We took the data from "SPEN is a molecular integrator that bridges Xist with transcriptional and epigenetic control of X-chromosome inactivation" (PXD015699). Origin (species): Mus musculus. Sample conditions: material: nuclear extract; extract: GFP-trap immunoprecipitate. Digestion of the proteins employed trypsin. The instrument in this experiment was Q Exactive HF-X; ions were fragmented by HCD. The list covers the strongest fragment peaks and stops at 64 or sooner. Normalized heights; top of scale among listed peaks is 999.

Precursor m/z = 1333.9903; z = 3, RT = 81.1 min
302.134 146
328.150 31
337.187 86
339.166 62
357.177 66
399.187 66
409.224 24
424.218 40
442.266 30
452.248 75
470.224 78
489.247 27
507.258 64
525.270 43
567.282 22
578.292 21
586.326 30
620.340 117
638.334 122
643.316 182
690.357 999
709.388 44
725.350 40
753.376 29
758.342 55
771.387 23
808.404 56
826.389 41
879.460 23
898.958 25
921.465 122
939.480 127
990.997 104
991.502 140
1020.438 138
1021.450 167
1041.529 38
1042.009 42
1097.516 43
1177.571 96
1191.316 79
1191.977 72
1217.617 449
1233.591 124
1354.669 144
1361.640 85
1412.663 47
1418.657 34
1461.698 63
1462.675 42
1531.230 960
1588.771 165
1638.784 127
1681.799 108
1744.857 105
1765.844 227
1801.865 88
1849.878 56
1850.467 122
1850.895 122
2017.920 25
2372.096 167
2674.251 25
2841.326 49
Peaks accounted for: y6 = 690.357 | y16²⁺ = 898.958 | y18²⁺ +PS = 990.997 | y19²⁺ +T = 1041.529 | y23²⁺ = 1217.617 | y28²⁺ = 1531.230 | y31²⁺ +STI = 1681.799 | y33²⁺ +PA = 1765.844 | b3 +TEA = 302.134 | b4 +P = 399.187 | b5 +A = 470.224 | b6 +P = 567.282 | b8 +AS = 725.350 | b9 +T = 826.389 | b10 +I = 939.480 | b10-H2O = 921.465 | APAP internal = 337.187 | PAST internal = 357.177 | PAPAS internal = 424.218 | PAPAST internal = 525.270 | y18²⁺ 13C = 991.502
Top hit: TEAPAPASTIPQESWPGPTTPSPTSRPPWAVDPAFAER
Match probability: 90%
Formula: C180H267N47O57
Theoretical neutral mass: 3998.9439 Da
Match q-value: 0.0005
From protein: PDZ and LIM domain protein 7 (Pdlim7, Q3TJD7)
Position in protein: 196-233
Organism: Mus musculus
Order taken from the database: T1-A3, P11-W15, P16-T19, P21-S22, P23-D32, P33-R38